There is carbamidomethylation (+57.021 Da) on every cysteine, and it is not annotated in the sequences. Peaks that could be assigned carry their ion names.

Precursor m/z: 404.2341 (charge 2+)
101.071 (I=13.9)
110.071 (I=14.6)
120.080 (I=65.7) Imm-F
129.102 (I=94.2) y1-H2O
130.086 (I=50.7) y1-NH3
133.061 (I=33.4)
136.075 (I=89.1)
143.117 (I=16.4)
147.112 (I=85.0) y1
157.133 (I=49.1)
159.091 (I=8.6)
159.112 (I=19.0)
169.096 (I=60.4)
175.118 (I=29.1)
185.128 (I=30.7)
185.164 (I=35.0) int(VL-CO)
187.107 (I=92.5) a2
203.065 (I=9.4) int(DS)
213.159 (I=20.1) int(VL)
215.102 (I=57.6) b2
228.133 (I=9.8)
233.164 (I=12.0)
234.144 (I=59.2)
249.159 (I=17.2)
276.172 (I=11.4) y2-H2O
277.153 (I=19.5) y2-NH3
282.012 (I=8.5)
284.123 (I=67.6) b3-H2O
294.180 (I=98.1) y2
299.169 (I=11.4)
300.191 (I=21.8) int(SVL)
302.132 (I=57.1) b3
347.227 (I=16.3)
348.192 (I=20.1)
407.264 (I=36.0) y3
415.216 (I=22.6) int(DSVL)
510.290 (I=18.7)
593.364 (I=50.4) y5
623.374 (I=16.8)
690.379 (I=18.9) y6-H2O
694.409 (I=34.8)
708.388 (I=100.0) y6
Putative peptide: VDSVLFK
Certainty: 99%
Runners-up: none in contention
PTMs: none
Chemical formula: C38H62N8O11
Mass error: -0.2 ppm
Matched intensity: 63%
Bond coverage: 6 of 6
Neutral mass: 806.454 Da

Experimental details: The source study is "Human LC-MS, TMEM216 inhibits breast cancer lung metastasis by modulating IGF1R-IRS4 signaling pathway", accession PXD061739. Taxon: Homo sapiens. Conditions of this sample: strain: 293FT; material: cells; genotype: Flag-TMEM216 expression; treatment: Flag pull-down, bait TMEM216; extract: anti-Flag affinity eluate, SDS-PAGE gel band. The protein sample was treated with trypsin for digestion. Acquisition details: instrument Q Exactive, fragmentation HCD.